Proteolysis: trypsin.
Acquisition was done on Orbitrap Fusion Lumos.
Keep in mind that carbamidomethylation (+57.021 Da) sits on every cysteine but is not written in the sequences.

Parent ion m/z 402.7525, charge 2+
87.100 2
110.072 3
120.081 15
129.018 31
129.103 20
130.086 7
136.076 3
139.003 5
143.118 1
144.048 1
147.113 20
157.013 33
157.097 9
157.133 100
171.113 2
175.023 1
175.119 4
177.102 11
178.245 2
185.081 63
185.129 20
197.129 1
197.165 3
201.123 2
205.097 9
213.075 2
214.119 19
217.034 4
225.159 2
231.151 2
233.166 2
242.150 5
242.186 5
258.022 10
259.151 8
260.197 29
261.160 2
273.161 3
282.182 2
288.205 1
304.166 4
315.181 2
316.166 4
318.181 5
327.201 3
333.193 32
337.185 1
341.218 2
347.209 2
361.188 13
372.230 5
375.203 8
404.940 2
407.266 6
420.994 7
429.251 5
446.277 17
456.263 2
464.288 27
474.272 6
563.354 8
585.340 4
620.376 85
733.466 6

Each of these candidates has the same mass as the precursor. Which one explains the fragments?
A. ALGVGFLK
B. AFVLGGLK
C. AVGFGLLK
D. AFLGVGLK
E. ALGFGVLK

Option: A; peptide: ALGVGFLK.

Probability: 0.99
Interpreted peaks:
147.113 → y1
260.197 → y2
407.266 → y3
464.288 → y4
563.354 → y5
282.182 → y5++
620.376 → y6
733.466 → y7
185.129 → b2
242.150 → b3
341.218 → b4
129.103 → y1-H2O
130.086 → y1-NH3
242.186 → y2-H2O
446.277 → y4-H2O
157.133 → a2
143.118 → int. LG-CO
157.097 → int. GV
171.113 → int. LG
177.102 → int. GF-CO
205.097 → int. GF
214.119 → int. GVG
233.166 → int. FL-CO
261.160 → int. FL
304.166 → int. VGF
318.181 → int. GFL
327.201 → int. LGVG
361.188 → int. GVGF
120.081 → immonium F